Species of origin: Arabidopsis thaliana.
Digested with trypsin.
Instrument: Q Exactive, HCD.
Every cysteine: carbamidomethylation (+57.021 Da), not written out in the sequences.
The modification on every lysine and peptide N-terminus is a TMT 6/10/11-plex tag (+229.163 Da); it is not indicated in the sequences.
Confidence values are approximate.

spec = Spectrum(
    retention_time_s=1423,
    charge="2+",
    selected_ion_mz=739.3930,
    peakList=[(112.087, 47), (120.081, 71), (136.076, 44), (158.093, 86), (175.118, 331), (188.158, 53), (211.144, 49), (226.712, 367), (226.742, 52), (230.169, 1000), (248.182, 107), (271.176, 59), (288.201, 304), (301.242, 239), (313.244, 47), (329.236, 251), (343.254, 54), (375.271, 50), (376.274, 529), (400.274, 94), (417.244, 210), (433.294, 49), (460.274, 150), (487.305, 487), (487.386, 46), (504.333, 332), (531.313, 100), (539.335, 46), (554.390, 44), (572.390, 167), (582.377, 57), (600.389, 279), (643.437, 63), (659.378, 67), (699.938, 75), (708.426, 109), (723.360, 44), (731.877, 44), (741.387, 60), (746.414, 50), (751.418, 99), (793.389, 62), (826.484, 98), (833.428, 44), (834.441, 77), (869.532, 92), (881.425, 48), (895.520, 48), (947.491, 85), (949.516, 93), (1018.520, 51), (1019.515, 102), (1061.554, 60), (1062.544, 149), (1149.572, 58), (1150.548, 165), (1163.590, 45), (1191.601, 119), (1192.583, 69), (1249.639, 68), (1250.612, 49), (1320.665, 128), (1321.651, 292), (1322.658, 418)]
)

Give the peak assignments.
y1 +R 175.118, y2 +I 288.201, y3 +E 417.244, y9 947.491, y10 +A 1018.520, y11 +M 1149.572, b1 +V 329.236, b2 +M 460.274, b3 +A 531.313, b5 +GA 659.378, b6 +S 746.414, b7 +S 833.428, b9 +LD 1061.554, y1-NH3 158.093, y2-NH3 271.176, a1 301.242, immonium R-NH3 112.087, intact tag 230.169

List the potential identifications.
* VMAGASSLDEIR	0.99

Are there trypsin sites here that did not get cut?
No.

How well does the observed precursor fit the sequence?
We calculate m/z 739.3977, so the error is -6.4 ppm.

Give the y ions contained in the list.
y1, y2, y3, y9, y10 and y11.

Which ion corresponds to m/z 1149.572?
m/z 1149.572, ion y11, the last 11 residues (MAGASSLDEIR), charge 1+.